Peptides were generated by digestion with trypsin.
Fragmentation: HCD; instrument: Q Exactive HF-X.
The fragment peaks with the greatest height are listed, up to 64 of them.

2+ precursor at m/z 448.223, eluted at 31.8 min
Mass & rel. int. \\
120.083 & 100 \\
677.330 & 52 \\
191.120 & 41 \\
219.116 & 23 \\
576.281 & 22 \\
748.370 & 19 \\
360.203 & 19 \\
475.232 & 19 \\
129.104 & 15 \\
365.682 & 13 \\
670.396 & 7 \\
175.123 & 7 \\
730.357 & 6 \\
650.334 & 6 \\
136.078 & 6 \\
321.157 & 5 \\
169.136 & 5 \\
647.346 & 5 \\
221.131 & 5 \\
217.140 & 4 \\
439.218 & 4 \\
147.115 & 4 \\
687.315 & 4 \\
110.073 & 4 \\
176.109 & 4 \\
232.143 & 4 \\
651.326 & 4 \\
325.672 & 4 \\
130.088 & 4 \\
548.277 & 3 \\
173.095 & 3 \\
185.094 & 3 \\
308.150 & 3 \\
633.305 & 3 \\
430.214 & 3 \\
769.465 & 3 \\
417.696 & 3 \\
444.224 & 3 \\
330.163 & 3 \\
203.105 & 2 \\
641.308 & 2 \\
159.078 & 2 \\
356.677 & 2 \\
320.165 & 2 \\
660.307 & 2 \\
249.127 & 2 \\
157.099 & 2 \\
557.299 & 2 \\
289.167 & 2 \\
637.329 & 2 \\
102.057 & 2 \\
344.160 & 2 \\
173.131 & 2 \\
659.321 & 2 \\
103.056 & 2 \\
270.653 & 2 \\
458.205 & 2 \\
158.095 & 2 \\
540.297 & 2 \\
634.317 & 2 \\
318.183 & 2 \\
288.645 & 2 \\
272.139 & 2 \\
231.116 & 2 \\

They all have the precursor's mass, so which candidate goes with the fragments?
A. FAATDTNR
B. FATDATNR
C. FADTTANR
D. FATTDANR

D.

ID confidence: almost certain, 99%
What each peak is:
m/z 120.083: imm. F
m/z 158.095: y1-NH3
m/z 173.095: internal-AT
m/z 175.123: y1
m/z 185.094: internal-TT-H2O
m/z 191.120: a2
m/z 203.105: internal-TT
m/z 219.116: b2
m/z 272.139: y2-NH3
m/z 288.645: y5 2+
m/z 289.167: y2
m/z 320.165: b3
m/z 330.163: y6-H2O 2+
m/z 360.203: y3
m/z 365.682: y7-H2O 2+
m/z 439.218: prec-H2O 2+
m/z 458.205: y4-NH3
m/z 475.232: y4
m/z 576.281: y5
m/z 659.321: y6-H2O
m/z 660.307: y6-NH3
m/z 677.330: y6
m/z 730.357: y7-H2O
m/z 748.370: y7